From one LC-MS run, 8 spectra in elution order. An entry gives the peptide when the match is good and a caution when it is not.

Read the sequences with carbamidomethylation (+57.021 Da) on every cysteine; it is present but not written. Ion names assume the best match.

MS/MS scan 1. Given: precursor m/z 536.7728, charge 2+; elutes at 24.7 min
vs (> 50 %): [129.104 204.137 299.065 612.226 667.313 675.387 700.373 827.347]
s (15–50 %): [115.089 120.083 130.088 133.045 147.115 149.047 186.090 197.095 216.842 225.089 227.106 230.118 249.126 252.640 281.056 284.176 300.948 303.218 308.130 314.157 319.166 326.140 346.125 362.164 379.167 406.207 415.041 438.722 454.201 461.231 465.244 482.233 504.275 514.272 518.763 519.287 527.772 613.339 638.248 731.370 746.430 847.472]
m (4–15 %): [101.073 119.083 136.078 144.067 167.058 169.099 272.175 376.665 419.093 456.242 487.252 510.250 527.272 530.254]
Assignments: 147.115 [y1]; 284.176 [y2]; 514.272 [y4]; 613.339 [y5]; 700.373 [y6]; 465.244 [y8(2+)]; 144.067 [b1]; 129.104 [y1-H2O]; 130.088 [y1-NH3]; 249.126 [y4-NH3(2+)]; 406.207 [y7-NH3(2+)]; 456.242 [y8-H2O(2+)]; 227.106 [b2-H2O]; 527.772 [prec-H2O(2+)]; 101.073 [imm. Q]
Top hit: (+42.01)-TTQSVTEHK
Posterior probability: 0.85
Precursor mass error: +10.6 ppm
From protein: Uncharacterized protein (CKN69_04180, A0A7Z8G6F3)
Protein positions: 2-10

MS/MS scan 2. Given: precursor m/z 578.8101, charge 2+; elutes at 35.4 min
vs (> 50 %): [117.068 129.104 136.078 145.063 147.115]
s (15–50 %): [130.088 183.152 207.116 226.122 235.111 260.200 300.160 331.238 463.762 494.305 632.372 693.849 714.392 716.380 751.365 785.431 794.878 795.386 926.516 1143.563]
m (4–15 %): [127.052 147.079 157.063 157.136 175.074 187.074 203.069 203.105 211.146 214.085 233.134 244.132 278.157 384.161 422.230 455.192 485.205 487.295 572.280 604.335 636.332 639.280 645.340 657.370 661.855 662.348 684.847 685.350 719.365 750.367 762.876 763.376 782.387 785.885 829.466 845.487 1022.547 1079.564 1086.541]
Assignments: 645.340 [y5]; 716.380 [y6]; 829.466 [y7]; 926.516 [y8]; 463.762 [y8(2+)]; 203.105 [a2]; 300.160 [a3]
Top hit: ETPLANENIR
Posterior probability: 0.80
Probable second peptide in the scan: GSSDDKGPGM(+15.99)AGYYALK [z=3] - 145.063 [b2]; 147.115 [y1]; 260.200 [y2]; 331.238 [y3]; 494.305 [y4]; 657.370 [y5]; 714.392 [y6]; 785.431 [y7]; 1086.541 [y10]; 1143.563 [y11]

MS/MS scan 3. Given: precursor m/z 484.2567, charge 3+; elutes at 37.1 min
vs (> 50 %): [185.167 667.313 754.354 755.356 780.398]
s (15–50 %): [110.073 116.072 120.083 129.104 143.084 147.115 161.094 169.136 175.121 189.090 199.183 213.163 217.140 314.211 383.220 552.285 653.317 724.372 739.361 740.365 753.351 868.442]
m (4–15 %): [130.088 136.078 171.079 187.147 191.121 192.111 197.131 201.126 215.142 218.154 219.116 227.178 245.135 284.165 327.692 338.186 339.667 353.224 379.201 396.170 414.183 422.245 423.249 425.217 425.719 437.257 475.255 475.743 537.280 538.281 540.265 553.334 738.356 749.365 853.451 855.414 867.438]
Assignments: none made
Top hit: unknown

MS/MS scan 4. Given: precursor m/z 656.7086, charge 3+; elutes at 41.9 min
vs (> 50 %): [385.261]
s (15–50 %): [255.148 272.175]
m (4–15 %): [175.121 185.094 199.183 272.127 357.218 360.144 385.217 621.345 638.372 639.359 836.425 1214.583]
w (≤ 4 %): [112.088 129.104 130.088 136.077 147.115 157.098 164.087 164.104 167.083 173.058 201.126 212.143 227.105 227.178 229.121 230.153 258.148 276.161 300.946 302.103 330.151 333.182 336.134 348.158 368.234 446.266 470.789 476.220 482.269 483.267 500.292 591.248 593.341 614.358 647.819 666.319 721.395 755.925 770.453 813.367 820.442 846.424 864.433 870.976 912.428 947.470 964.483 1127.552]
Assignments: none made
Top hit: unknown

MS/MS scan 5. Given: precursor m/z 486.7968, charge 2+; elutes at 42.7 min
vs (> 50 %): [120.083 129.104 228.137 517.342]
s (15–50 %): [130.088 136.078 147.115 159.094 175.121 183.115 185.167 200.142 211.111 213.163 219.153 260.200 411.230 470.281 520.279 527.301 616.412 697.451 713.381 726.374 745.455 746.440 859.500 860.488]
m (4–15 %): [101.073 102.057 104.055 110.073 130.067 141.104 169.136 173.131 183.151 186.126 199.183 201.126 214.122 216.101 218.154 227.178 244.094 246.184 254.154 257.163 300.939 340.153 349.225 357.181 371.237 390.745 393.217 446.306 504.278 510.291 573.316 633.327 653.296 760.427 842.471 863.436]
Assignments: 147.115 [y1]; 246.184 [y2]; 446.306 [y4]; 517.342 [y5]; 616.412 [y6]; 745.455 [y7]; 859.500 [y8]; 228.137 [b2]; 357.181 [b3]; 129.104 [y1-H2O]; 130.088 [y1-NH3]; 842.471 [y8-NH3]; 211.111 [b2-NH3]; 340.153 [b3-NH3]; 200.142 [a2]; 102.057 [imm. E]
Top hit: LNEVASLVK
Posterior probability: 0.99
Precursor mass error: +14.3 ppm
From protein: Alanine--tRNA ligase (alaS, A0A7Z8CXM3)
Protein positions: 719-727

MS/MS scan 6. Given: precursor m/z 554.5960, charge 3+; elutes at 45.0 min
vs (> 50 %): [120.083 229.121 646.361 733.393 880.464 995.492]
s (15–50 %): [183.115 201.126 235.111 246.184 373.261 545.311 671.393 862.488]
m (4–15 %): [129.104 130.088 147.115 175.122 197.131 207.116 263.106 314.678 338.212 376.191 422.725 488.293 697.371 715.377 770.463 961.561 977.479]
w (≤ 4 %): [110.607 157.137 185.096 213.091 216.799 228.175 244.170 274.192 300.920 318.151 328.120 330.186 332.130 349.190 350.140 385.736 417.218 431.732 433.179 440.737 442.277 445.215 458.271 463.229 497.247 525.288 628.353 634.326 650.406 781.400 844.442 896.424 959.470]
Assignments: none made
Top hit: unknown

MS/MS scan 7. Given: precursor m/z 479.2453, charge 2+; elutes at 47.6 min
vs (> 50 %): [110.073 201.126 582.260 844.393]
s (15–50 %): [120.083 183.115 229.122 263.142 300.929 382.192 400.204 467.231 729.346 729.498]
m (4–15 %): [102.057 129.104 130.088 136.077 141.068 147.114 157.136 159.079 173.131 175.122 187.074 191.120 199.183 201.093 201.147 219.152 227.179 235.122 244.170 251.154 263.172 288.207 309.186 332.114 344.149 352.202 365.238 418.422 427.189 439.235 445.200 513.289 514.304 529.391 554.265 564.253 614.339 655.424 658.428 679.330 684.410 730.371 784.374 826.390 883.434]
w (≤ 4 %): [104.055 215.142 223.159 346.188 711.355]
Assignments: 175.122 [y1]; 614.339 [y4]; 844.393 [y6]; 229.122 [b2]; 344.149 [b3]; 711.355 [y5-H2O]; 826.390 [y6-H2O]; 201.126 [a2]; 136.077 [imm. Y]
Top hit: LDDIYYR
Posterior probability: 0.35

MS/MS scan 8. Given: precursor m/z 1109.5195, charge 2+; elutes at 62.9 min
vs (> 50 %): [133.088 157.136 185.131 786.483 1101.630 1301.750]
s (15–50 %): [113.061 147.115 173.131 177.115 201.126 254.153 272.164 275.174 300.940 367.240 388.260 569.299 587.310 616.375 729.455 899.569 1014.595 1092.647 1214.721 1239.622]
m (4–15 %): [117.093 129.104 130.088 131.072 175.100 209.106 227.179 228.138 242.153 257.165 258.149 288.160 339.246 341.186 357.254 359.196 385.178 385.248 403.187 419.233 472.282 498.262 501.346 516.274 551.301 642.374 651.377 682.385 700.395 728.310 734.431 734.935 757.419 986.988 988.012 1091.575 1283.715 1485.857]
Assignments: none made
Top hit: unknown

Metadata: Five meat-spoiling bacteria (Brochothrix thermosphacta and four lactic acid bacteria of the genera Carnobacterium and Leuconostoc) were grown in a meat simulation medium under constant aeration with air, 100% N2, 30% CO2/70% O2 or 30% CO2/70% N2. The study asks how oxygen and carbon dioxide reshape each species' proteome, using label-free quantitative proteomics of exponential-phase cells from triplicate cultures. Sample details: material: bacterial cells; medium: meat simulation medium; time: exponential growth phase. Protein cleavage by trypsin. Tandem mass spectra were obtained on Q Exactive HF-X by means of HCD fragmentation.